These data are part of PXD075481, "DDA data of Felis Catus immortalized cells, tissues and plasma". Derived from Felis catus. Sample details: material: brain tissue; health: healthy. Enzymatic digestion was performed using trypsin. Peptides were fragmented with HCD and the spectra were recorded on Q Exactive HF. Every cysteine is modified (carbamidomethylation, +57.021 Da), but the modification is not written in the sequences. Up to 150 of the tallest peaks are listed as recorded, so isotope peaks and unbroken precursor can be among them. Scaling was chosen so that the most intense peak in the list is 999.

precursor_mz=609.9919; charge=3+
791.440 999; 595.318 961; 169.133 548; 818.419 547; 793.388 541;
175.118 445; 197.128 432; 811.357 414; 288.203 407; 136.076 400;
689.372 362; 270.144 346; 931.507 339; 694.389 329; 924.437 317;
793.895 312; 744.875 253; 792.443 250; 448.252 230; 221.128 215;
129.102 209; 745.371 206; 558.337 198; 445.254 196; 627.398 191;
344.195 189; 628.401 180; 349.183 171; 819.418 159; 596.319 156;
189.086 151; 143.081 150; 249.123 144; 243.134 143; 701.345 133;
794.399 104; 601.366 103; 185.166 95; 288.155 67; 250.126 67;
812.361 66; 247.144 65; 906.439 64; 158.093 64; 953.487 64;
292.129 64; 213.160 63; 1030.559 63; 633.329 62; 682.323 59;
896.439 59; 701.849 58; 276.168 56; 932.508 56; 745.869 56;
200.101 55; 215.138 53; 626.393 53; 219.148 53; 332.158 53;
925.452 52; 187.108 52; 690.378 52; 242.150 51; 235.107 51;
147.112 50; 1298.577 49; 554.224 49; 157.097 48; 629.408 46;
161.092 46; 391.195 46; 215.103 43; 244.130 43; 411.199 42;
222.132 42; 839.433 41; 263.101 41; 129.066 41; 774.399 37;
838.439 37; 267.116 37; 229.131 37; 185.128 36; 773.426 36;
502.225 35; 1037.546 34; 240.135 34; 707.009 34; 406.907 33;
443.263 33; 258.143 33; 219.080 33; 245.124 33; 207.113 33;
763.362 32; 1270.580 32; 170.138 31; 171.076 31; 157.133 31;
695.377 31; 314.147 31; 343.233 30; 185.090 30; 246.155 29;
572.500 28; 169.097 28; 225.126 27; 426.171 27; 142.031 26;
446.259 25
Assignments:
175.12: y1 +R
349.18: y3 +SS
448.25: y4 +V
595.32: y5 +F
694.39: y6 +V
791.44: y7 +P
129.07: b2 +AG
292.13: b3 +Y
554.22: b5 +FD
682.32: b6 +K
811.36: b7 +E
924.44: b8 +I
1037.55: b9 +I
158.09: y1-NH3
245.12: y2-NH3
332.16: y3-NH3
773.43: y7-H2O
906.44: b8-H2O
818.42: b15-H2O(2+)
169.10: internal VS-H2O
169.13: internal PV-CO
187.11: internal VS
197.13: internal PV
215.14: internal EI-CO
219.15: internal VF-CO
235.11: internal FD-CO
240.14: internal KE-H2O
243.13: internal EI
244.13: internal DK
247.14: internal VF
258.14: internal KE
263.10: internal FD
344.20: internal PVF
391.20: internal FDK
443.26: internal PVFV
136.08: imm(Y)
170.14: internal PV-CO isotope
596.32: y5 isotope
792.44: y7 isotope
812.36: b7 isotope
Putative IDs:
* AGYFDKEIIPVFVSSR (99%)
Modifications: none | Molecular formula: C86H130N20O24 | Calculated mass: 1826.9567 Da | Intensity explained: 52% | Cleavages seen: 12 of 15 | Protein match: Acetyl-CoA acetyltransferase 2 (HMGCLL1, A0ABI7Z4M2) | Protein's organism: Felis catus | Measured neutral mass: 1826.954 Da | Residues whose order the peaks leave open: A1-G2, F4-D5